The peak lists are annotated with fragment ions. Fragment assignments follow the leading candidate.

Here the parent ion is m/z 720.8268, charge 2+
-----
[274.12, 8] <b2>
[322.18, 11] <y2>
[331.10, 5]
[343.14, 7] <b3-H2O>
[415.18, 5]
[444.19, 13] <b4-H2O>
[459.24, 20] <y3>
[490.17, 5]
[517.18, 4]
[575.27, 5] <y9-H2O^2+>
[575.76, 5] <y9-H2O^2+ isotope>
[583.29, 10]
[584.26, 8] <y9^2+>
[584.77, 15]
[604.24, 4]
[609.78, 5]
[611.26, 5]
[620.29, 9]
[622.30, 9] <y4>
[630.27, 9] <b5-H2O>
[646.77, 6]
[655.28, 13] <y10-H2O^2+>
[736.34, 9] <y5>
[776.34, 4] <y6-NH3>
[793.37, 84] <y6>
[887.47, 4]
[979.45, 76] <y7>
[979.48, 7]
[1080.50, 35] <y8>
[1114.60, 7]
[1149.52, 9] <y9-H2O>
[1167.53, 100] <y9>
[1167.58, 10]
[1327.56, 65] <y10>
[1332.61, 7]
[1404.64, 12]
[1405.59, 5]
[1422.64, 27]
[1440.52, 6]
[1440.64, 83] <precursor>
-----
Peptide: IC[Carbamidomethyl]STWGNYHFR
Confidence: confident
Modifications: carbamidomethylation on C2
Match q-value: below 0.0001
Precursor neutral mass: 1439.639 Da
Order not fixed by the main ion series: F10-R11

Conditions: The enzyme used for digestion was trypsin. Note that the instrument was timsTOF Pro.